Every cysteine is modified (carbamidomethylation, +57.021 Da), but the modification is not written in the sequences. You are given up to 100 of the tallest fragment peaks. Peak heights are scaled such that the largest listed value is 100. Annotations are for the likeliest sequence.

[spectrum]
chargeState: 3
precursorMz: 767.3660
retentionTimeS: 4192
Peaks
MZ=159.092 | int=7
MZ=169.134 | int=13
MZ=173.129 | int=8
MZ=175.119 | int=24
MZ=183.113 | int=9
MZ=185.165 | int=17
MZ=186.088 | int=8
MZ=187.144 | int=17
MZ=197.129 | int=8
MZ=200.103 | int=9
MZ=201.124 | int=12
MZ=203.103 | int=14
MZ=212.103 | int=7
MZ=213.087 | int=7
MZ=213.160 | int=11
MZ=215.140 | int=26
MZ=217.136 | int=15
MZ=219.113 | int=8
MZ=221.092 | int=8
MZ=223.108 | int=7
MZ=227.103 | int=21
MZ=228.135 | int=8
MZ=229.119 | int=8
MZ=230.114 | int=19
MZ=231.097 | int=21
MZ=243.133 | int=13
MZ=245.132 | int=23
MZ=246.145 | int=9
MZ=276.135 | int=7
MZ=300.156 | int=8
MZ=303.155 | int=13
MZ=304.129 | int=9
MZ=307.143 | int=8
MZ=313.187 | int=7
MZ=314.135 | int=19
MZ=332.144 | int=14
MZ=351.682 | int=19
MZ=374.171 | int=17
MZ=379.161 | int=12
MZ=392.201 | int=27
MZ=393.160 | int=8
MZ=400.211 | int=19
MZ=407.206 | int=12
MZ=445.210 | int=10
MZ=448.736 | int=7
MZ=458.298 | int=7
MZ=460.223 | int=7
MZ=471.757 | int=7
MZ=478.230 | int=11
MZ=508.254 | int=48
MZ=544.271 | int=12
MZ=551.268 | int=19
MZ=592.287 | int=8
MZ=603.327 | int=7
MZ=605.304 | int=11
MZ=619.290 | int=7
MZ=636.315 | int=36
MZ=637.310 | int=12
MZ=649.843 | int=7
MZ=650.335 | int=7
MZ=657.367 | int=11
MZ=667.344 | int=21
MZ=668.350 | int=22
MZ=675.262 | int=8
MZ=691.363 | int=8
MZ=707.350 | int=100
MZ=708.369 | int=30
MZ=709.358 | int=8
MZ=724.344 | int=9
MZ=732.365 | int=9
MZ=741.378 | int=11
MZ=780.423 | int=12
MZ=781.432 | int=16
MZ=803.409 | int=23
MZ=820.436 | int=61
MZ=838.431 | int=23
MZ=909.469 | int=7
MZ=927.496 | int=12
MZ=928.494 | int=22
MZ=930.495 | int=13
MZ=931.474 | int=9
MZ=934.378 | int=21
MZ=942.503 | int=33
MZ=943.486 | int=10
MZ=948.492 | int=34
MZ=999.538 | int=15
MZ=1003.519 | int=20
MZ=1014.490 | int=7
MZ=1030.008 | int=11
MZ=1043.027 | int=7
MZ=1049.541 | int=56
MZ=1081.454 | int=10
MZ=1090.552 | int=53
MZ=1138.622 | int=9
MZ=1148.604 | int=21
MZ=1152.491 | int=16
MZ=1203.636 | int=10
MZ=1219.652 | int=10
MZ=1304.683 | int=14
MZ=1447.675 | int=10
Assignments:
175.119	y1
304.129	b3-H2O
313.187	int. QLA
374.171	int. PEF
379.161	b4
407.206	y3
445.210	int. PEFA
460.223	b5-H2O
478.230	b5
508.254	y4
619.290	y5-NH3
636.315	y5
707.350	y6
803.409	y7-NH3
820.436	y7
931.474	y8-NH3
934.378	b9
948.492	y8
1049.541	y9
1081.454	b10
1148.604	y10
1152.491	b11
1219.652	y11
Sequence: ASYGVDDPEFAVTQLAQTTMR, high
Precursor error: -1.3 ppm
Cleavages seen: 13 of 20
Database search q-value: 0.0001
Neutral mass: 2299.076 Da

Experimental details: Proteins were proteolysed with trypsin. MS/MS fragmentation: HCD.